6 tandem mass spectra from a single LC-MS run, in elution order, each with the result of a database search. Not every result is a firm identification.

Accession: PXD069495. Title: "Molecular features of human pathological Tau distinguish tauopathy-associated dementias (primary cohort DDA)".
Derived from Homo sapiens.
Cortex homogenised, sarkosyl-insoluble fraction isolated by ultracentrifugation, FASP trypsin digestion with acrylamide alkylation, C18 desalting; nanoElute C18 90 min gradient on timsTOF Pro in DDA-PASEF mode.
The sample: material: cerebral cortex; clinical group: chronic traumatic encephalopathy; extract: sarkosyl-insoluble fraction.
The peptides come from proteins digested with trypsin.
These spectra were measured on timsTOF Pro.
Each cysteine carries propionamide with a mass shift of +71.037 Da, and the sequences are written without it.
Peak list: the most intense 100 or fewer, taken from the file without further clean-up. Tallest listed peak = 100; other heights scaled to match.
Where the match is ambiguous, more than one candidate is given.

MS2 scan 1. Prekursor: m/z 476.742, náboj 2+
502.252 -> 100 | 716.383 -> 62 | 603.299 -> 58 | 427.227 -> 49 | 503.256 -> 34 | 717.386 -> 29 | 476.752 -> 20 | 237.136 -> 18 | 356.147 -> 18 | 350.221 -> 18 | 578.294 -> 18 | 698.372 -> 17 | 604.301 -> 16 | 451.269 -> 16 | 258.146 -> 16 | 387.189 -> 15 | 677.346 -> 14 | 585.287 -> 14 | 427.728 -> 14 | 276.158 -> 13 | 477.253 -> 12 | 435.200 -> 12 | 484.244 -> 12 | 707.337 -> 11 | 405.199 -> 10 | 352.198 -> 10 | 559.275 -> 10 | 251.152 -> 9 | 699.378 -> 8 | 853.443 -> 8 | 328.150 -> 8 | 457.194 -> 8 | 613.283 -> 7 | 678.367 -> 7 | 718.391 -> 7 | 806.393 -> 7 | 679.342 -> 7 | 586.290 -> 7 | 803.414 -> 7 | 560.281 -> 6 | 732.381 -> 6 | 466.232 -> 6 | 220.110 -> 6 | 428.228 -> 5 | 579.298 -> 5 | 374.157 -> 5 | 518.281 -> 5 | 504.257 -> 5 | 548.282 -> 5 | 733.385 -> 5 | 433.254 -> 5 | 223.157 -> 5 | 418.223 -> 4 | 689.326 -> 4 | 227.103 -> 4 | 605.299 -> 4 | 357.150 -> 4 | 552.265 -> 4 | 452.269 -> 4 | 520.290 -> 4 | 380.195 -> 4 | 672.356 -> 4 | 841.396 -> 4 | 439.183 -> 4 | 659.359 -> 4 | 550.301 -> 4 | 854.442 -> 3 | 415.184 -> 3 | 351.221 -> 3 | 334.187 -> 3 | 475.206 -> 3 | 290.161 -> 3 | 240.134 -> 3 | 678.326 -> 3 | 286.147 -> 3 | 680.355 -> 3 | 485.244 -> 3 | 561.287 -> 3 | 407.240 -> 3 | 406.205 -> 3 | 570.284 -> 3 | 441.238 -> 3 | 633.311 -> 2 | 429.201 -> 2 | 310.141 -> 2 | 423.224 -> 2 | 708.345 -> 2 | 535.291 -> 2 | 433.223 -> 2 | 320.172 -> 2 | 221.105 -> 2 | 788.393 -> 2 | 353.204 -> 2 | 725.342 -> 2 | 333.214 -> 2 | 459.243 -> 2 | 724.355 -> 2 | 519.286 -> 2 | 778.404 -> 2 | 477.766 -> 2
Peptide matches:
1. HT(-h2o)VDIEEK: possible
Neutral mass: 951.469 Da
Annotation:
m/z 221.11: b2
m/z 258.15: y2-H2O
m/z 276.16: y2
m/z 320.17: b3
m/z 387.19: y3-H2O
m/z 405.20: y3
m/z 406.21: y3 13C
m/z 435.20: b4
m/z 518.28: y4
m/z 519.29: y4 13C
m/z 520.29: a5
m/z 548.28: b5
m/z 633.31: y5
m/z 732.38: y6
m/z 733.39: y6 13C

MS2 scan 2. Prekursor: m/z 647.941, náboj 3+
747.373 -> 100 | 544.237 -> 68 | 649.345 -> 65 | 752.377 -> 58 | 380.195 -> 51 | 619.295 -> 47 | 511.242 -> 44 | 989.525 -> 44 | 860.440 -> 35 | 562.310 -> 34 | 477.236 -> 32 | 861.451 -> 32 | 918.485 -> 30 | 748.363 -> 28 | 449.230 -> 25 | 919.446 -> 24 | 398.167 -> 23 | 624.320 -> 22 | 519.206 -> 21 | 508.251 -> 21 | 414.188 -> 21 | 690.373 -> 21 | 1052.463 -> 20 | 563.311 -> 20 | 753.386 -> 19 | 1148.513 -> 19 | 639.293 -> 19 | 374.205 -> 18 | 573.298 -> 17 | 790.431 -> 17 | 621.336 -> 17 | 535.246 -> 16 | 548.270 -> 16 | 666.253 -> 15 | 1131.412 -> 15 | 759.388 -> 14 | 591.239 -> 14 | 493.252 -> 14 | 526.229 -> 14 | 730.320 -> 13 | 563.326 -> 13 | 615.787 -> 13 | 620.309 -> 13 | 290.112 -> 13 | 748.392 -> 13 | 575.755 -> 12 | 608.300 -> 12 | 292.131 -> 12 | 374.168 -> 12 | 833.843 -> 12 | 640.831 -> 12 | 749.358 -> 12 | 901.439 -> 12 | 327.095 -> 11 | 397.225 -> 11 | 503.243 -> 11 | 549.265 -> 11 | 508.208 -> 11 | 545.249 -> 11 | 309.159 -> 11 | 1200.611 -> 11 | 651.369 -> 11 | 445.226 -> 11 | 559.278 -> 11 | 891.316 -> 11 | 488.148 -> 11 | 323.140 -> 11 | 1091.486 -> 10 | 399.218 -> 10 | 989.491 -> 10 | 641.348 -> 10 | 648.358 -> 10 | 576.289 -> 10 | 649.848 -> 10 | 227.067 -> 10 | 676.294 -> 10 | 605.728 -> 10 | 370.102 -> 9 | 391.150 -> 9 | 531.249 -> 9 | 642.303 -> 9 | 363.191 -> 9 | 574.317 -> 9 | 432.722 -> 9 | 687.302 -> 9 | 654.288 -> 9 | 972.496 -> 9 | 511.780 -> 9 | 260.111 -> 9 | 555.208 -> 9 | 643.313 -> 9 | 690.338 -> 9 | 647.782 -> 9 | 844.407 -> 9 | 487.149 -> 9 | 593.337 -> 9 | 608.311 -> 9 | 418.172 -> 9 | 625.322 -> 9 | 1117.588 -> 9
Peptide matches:
1. MQMQM(ox)QGGDGDGGALGHHV: probable
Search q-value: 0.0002; From protein: Septin-2 (SEPTIN2, Q15019); Neutral mass: 1940.801 Da
Annotation:
m/z 260.11: b2
m/z 374.21: y8 2+
m/z 391.15: b3
m/z 449.23: y4
m/z 519.21: b4
m/z 562.31: y5
m/z 563.31: y5 13C
m/z 666.25: b5
m/z 690.37: y7
m/z 844.41: y9-H2O
m/z 891.32: b8-NH3
m/z 901.44: y10-H2O
m/z 919.45: y10
m/z 1091.49: y12
m/z 1148.51: y13

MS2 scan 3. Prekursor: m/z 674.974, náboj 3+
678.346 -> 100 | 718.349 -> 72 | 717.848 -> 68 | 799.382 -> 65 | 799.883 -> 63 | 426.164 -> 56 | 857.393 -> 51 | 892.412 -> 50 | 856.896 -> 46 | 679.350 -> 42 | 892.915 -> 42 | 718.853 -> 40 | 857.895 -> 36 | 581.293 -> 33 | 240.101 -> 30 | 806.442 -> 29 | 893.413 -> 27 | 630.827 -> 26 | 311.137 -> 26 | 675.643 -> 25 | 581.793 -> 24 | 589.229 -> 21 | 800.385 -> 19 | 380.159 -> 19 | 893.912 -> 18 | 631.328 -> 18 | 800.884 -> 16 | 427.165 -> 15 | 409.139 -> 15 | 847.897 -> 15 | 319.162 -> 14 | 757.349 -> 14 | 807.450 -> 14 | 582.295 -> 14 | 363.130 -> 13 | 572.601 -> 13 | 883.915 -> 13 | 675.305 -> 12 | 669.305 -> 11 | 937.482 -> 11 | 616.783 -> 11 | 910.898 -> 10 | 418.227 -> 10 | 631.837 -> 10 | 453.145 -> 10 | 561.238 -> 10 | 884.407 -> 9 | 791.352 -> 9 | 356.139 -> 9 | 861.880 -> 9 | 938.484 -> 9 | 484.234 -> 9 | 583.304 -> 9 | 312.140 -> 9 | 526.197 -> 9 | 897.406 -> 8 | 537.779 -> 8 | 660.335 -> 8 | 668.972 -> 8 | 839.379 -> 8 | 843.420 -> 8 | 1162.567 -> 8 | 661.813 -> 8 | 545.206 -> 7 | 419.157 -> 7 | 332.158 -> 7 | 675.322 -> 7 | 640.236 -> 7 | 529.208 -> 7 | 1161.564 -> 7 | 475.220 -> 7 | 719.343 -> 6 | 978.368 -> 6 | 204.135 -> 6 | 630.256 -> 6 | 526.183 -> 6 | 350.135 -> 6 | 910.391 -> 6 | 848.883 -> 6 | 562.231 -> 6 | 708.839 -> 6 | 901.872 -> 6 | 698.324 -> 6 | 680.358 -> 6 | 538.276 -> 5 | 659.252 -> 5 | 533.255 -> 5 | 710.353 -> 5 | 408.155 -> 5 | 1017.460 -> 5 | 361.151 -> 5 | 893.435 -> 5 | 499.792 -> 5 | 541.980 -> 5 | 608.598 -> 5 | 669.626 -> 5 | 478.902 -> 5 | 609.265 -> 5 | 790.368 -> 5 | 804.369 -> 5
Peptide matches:
1. (pyro)-EQADYCVSHMKPYVDGK: likely
Neutral mass: 2021.900 Da
Annotation:
m/z 204.14: y2
m/z 240.10: b2
m/z 311.14: b3
m/z 312.14: b3 13C
m/z 319.16: y3
m/z 350.14: int ADY
m/z 356.14: int SHM
m/z 408.16: b4-H2O
m/z 409.14: b4-NH3
m/z 418.23: y4
m/z 426.16: b4
m/z 427.17: b4 13C
m/z 453.15: int DYC
m/z 475.22: int PYVD
m/z 484.23: int SHMK
m/z 537.78: y9 2+
m/z 538.28: y9 2+ 13C
m/z 581.29: y5
m/z 582.30: y5 13C
m/z 583.30: y5 13C2
m/z 589.23: b5
m/z 630.83: y11 2+
m/z 631.33: y11 2+ 13C
m/z 660.34: y6-H2O
m/z 668.97: precursor-H2O 3+
m/z 669.31: precursor-NH3 3+
m/z 678.35: y6
m/z 679.35: y6 13C
m/z 680.36: y6 13C2
m/z 708.84: y12-H2O 2+
m/z 717.85: y12 2+
m/z 718.35: y12 2+ 13C
m/z 718.85: y12 2+ 13C2
m/z 790.37: y13-H2O 2+
m/z 799.38: y13 2+
m/z 799.88: y13 2+ 13C
m/z 800.39: y13 2+ 13C2
m/z 800.88: y13 2+ 13C3
m/z 806.44: y7
m/z 807.45: y7 13C
m/z 847.90: y14-H2O 2+
m/z 856.90: y14 2+
m/z 857.39: y14 2+ 13C
m/z 857.90: y14 2+ 13C2
m/z 892.41: y15 2+
m/z 892.92: y15 2+ 13C
m/z 893.41: y15 2+ 13C2
m/z 893.91: y15 2+ 13C3
m/z 901.87: b15-NH3 2+
m/z 910.39: b15 2+
m/z 910.90: b15 2+ 13C
m/z 937.48: y8
m/z 938.48: y8 13C
m/z 1161.56: y10
m/z 1162.57: y10 13C

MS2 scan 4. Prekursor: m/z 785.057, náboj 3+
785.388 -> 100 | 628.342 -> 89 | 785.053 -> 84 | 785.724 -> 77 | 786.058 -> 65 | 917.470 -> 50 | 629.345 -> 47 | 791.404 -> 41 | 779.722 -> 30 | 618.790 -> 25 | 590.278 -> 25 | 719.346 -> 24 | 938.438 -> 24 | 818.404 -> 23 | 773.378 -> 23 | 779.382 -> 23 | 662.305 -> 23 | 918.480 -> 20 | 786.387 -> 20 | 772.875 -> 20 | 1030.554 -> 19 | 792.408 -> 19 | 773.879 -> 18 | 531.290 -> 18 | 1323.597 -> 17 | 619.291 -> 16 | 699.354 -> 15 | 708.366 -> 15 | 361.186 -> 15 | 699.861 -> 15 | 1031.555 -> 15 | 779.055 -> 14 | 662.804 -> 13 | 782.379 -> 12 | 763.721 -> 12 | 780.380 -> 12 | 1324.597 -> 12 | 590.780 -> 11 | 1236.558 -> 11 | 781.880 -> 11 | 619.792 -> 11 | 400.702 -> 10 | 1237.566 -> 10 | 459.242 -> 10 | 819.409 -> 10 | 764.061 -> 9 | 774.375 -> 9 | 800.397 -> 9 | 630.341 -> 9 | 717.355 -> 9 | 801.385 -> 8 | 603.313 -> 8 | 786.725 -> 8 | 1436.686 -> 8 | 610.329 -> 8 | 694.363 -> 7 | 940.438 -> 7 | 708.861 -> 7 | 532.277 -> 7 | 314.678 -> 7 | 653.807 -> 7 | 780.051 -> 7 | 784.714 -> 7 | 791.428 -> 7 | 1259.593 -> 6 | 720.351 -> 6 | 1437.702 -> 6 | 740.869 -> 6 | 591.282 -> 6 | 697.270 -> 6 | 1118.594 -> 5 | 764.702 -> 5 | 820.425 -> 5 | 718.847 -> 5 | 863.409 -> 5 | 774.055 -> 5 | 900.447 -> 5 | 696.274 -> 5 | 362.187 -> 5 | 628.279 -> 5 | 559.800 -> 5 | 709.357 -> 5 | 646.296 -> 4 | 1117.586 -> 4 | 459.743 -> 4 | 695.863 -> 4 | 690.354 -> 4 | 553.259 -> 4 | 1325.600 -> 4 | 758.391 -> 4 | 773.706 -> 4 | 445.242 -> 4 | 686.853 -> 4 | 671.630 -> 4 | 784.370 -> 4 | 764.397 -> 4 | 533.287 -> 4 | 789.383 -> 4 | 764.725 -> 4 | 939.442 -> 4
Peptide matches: unidentified
Neutral mass: 2352.149 Da

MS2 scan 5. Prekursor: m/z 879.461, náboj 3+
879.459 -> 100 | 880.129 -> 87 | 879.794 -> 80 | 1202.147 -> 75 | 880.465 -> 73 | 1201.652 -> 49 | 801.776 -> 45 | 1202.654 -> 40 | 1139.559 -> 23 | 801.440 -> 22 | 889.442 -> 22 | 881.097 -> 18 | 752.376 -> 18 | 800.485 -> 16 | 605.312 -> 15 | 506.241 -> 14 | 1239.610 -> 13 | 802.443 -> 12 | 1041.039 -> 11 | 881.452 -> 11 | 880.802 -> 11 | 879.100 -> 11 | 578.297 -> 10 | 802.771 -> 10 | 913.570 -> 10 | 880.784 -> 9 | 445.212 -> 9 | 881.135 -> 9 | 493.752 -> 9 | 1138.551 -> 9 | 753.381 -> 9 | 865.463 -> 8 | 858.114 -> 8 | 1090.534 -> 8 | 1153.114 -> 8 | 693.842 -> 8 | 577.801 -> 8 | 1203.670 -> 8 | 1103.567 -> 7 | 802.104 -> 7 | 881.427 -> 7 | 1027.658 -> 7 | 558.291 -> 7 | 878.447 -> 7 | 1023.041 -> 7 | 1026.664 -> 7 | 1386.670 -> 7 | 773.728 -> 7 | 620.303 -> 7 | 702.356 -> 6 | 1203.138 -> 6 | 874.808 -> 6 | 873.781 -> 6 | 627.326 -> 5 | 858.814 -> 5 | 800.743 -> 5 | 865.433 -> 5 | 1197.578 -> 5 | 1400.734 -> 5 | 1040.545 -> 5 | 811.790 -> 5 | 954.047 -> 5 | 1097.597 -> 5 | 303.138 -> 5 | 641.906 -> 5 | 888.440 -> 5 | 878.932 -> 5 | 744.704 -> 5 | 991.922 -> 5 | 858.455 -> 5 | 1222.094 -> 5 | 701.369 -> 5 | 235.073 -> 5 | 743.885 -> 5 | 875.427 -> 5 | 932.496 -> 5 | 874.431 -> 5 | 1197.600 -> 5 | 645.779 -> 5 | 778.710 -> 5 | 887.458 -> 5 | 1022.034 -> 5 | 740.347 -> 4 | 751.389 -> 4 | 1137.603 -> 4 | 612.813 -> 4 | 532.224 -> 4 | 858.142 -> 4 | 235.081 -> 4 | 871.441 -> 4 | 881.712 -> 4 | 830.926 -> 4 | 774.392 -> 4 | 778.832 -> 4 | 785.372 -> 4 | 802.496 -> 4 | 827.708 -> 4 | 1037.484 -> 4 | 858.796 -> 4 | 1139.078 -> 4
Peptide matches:
1. SM(ox)PLIGDHQDEDKQLIVELVVNK: probable
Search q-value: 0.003; From protein: Synapsin-1 (SYN1, P17600); Neutral mass: 2635.361 Da
Annotation:
m/z 235.07: b2
m/z 445.21: b4
m/z 558.29: b5
m/z 641.91: y11 2+
m/z 800.49: y7
m/z 873.78: precursor-NH3 3+
m/z 879.46: precursor 3+
m/z 879.79: precursor 3+ 13C
m/z 880.13: precursor 3+ 13C2
m/z 880.47: precursor 3+ 13C3
m/z 913.57: y8
m/z 1026.66: y9
m/z 1027.66: y9 13C
m/z 1139.08: b20 2+
m/z 1153.11: y20 2+
m/z 1201.65: y21 2+
m/z 1202.15: y21 2+ 13C
m/z 1202.65: y21 2+ 13C2

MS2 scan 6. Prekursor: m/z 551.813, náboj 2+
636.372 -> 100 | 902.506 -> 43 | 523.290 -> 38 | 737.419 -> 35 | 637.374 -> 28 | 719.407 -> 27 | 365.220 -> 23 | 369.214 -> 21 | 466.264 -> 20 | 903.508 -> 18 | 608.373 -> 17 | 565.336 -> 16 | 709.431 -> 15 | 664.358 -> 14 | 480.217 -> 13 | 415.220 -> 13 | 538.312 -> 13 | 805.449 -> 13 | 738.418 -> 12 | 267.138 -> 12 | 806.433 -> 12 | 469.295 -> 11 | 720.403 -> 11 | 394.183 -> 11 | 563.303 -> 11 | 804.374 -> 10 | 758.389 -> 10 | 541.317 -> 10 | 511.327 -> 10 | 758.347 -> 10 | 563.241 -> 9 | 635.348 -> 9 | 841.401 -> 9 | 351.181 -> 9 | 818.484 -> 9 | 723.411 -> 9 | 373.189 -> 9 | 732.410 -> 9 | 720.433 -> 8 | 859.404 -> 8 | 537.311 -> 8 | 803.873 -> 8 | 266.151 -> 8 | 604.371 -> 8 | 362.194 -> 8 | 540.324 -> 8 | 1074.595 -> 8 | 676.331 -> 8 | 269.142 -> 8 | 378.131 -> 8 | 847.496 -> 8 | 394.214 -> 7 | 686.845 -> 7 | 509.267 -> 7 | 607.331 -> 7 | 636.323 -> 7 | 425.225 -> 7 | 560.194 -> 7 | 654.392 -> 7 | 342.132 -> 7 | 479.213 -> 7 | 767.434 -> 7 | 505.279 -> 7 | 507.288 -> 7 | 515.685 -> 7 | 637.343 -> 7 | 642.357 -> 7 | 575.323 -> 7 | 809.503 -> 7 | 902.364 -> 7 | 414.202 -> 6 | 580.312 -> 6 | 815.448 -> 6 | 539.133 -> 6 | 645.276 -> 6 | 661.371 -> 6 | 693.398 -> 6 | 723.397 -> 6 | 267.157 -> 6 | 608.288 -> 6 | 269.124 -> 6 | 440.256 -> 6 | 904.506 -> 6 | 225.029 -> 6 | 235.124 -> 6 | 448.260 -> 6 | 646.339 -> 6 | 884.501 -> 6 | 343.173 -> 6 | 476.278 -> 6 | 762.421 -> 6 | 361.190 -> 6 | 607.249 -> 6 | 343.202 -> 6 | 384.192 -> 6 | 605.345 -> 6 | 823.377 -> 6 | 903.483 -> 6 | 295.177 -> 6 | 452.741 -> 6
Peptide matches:
1. TVPPAVTGITF: probable
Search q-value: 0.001; From protein: Fructose-bisphosphate aldolase A (ALDOA, P04075); Neutral mass: 1101.611 Da
Annotation:
m/z 267.14: y2
m/z 448.26: b5-H2O
m/z 466.26: b5
m/z 565.34: b6
m/z 723.40: b8
m/z 805.45: y8
m/z 818.48: b9-H2O
m/z 884.50: y9-H2O
m/z 902.51: y9
m/z 903.51: y9 13C
m/z 904.51: y9 13C2